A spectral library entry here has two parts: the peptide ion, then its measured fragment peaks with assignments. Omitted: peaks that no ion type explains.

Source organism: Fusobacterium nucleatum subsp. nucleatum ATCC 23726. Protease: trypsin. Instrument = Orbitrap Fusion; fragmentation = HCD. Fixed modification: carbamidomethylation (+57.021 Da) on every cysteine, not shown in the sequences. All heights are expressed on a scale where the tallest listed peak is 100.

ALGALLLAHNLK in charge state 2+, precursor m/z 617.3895
129.102[48.8](y1-H2O) 130.087[24.8](y1-NH3)
147.113[48.4](y1) 157.134[77.6](a2)
185.129[41.3](b2) 242.151[100.0](b3)
285.193[25.7](a4) 313.188[41.5](b4)
374.241[26.0](y3) 511.300[42.6](y4)
582.338[49.4](y5) 695.422[54.5](y6)
808.506[41.3](y7) 921.589[24.3](y8)
1049.648[31.9](y10)
Confidence in the match: near certain

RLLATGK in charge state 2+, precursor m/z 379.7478
84.081[68.5](imm. K-NH3) 86.097[17.8](imm. L/I)
101.107[4.0](imm. K) 112.087[8.3](imm. R-NH3)
129.103[100.0](y1-H2O) 130.087[59.9](y1-NH3)
147.113[41.9](y1) 157.134[8.3](int LA-CO)
185.129[4.1](int LA) 186.124[16.0](y2-H2O)
187.108[9.8](y2-NH3) 204.135[32.4](y2)
242.198[6.2](a2) 253.167[16.9](b2-NH3)
269.180[4.3](b5-H2O^2+) 270.193[16.4](b2)
305.183[8.8](y3) 355.283[17.9](a3)
365.267[3.6](b3-H2O) 366.251[10.8](b3-NH3)
383.278[39.6](b3) 426.320[36.8](a4)
437.288[7.8](b4-NH3) 454.315[37.7](b4)
527.368[25.4](a5) 537.352[13.6](b5-H2O)
555.362[11.0](b5) 584.389[21.0](a6)
594.373[3.6](b6-H2O) 612.384[13.0](b6)
Confidence in the match: near certain

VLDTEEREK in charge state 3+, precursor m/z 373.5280
129.102[100.0](y1-H2O) 130.086[16.3](y1-NH3)
147.113[21.2](y1) 185.165[19.4](a2)
258.145[5.3](y2-H2O) 345.674[3.9](y5^2+)
396.197[3.5](y6^2+) 415.194[5.7](int EER)
432.255[5.0](y3) 516.239[3.3](int TEER)
543.290[4.3](y4-H2O) 561.300[24.8](y4)
672.334[7.2](y5-H2O) 690.341[18.1](y5)
791.390[16.3](y6) 906.418[12.7](y7)
Confidence in the match: near certain

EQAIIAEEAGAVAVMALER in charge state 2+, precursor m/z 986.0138
175.119[18.8](y1) 240.098[61.4](b2-H2O)
258.109[45.3](b2) 311.135[100.0](b3-H2O)
313.187[24.4](int QAI) 314.171[13.9](int IAE)
329.146[78.2](b3) 369.250[26.0](int AIIA)
414.236[29.1](a4) 424.220[31.6](b4-H2O)
442.230[28.5](b4) 619.323[13.8](y5)
789.429[32.8](y7) 888.498[25.1](y8)
959.533[18.9](y9) 1016.557[84.7](y10)
1087.591[49.4](y11) 1216.635[49.3](y12)
1345.678[48.9](y13) 1416.715[97.6](y14)
1529.798[64.8](y15)
Confidence in the match: near certain